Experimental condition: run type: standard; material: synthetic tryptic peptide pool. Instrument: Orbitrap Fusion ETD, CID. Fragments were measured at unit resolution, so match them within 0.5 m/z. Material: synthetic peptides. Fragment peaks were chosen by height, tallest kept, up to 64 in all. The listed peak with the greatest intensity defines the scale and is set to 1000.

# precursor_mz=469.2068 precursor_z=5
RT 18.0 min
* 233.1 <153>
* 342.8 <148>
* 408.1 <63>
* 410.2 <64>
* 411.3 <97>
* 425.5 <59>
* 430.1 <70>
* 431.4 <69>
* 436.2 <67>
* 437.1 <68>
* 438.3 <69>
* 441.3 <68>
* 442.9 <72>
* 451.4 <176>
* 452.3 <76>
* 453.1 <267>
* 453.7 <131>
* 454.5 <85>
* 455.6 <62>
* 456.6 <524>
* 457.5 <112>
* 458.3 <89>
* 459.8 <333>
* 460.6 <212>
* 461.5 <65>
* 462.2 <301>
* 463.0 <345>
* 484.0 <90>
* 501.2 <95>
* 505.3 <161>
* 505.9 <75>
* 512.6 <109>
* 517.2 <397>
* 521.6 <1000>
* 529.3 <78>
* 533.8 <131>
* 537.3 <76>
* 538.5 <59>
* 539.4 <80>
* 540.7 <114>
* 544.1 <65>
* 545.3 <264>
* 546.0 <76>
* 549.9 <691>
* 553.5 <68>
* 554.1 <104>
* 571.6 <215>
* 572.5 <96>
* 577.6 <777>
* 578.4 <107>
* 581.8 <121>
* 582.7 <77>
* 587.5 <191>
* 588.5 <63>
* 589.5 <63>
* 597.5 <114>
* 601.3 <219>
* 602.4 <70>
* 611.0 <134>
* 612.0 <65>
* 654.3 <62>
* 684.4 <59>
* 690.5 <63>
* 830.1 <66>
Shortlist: {"FLNHSTEHQC[Carbamidomethyl]M[Oxidation]QEFM[Oxidation]DKK": "85%"}
Modifications: carbamidomethylation on C10, oxidation on M11 and oxidation on M15
Chemical formula: C98H148N28O33S3
Calculated monoisotopic mass: 2340.9926 Da
Order not shown by the fragments: F1-H4, S5-H8, Q9-E13, M15-K18
What each peak is: a2 at 233.1, y5++ at 342.8, y10+++ at 459.8, b8++ at 484.0, y4 at 537.3, y14+++ at 611.0, y5 at 684.4, b13++ at 830.1